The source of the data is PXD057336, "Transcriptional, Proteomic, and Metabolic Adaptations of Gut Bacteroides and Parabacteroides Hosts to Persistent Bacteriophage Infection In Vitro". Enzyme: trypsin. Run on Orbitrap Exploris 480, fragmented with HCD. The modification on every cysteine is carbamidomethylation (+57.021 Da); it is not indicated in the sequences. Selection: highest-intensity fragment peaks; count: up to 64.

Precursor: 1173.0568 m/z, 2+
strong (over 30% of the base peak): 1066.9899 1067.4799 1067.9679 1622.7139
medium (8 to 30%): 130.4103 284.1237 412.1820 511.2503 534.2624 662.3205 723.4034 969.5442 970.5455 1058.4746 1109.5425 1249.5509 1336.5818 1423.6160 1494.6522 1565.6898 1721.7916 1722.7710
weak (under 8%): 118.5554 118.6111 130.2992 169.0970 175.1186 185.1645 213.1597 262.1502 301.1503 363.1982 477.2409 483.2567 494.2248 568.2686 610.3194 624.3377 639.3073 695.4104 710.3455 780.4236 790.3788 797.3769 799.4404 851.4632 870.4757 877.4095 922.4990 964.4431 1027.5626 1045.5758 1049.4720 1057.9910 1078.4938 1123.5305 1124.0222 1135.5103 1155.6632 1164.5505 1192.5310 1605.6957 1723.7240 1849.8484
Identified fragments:
mz,ion
175.1186,y1 +R
262.1502,y2 +S
363.1982,y3 +T
477.2409,y4 +N
534.2624,y5 +G
662.3205,y6 +Q
790.3788,y7 +Q
877.4095,y8 +S
964.4431,y9 +S
1078.4938,y10 +N
1135.5103,y11 +G
1192.5310,y12 +G
1249.5509,y13 +G
1336.5818,y14 +S
1423.6160,y15 +S
1494.6522,y16 +A
1565.6898,y17 +A
1622.7139,y18 +G
1721.7916,y19 +V
1849.8484,y20 +Q
1066.9899,y23 2+ +PAD
1123.5305,y24 2+ +L
213.1597,b2 +VL
624.3377,b6
723.4034,b7 +V
780.4236,b8 +G
851.4632,b9 +A
922.4990,b10 +A
1605.6957,y18-NH3
1058.4746,y23-NH3 2+
185.1645,a2
695.4104,a7
1164.5505,parent-NH3 2+
169.0970,internal PA
284.1237,internal PAD
412.1820,internal PADQ
511.2503,internal PADQV
568.2686,internal PADQVG
1124.0222,y24 2+ isotope
Putative peptide: VLPADQVGAASSGGGNSSQQGNTSR - almost certain
Mods: none; Elemental formula: C92H153N33O39; Calculated mass: 2344.1003 Da; Matched intensity: 60%; Bond coverage: 22 of 24; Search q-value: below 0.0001; Protein match: Protein BatD (DWX27_05495, A0A3E4L110); Residues: 126-150; Organism: Bacteroides intestinalis; Observed mass: 2344.099 Da; Residues whose order the peaks leave open: P3-D5